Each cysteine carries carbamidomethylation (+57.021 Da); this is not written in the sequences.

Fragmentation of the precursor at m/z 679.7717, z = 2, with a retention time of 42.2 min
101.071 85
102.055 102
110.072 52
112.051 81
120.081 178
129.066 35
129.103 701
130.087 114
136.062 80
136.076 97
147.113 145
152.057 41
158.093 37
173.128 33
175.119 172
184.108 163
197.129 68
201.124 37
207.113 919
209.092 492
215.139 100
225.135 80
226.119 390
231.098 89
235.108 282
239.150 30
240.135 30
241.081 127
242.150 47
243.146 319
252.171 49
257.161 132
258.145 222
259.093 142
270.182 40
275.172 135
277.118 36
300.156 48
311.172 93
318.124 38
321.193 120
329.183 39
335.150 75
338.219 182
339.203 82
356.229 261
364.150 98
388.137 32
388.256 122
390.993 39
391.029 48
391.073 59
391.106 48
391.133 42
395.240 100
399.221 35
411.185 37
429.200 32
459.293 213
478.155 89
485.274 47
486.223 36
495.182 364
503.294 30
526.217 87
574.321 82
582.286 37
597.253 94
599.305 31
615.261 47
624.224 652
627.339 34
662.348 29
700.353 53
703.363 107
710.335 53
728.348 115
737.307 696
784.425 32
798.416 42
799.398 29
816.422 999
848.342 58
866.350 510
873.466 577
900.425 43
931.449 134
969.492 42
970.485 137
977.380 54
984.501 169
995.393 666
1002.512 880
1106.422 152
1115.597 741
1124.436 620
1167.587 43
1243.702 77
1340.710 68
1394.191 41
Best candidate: SFEEEIECCR
Certainty: 99%
Modifications: only the fixed ones | Chemical formula: C54H83N15O22S2 | Error: +0.7 ppm | Cleavages seen: 8 of 9 | Measured neutral mass: 1357.529 Da | Stretches of unproven order: S1-F2
Annotated peaks: {"175.119": "y1", "335.150": "y2", "495.182": "y3", "624.224": "y4", "737.307": "y5", "866.350": "y6", "995.393": "y7", "1124.436": "y8", "235.108": "b2", "364.150": "b3", "158.093": "y1-NH3", "318.124": "y2-NH3", "478.155": "y3-NH3", "848.342": "y6-H2O", "977.380": "y7-H2O", "1106.422": "y8-H2O", "207.113": "a2", "388.137": "int. EEE", "102.055": "immonium E", "120.081": "immonium F"}
Looks chimeric with: NKLEGLEDALQK (2+, m/z 679.37): y1 147.113, b2 243.146, y2 275.172, b3 356.229, y3 388.256, y4 459.293, b4 485.274, y5 574.321, y6 703.363, b7 784.425, y8 873.466, b9 970.485, y9 1002.512, y10 1115.597

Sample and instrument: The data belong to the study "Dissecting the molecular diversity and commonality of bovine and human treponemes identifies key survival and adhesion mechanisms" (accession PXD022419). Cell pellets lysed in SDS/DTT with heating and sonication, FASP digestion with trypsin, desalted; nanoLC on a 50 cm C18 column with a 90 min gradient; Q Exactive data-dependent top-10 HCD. Recorded for this sample: organism: Treponema phagedenis; material: cell pellet. Proteins were subjected to digestion with trypsin. What were the spectra measured on? Q Exactive.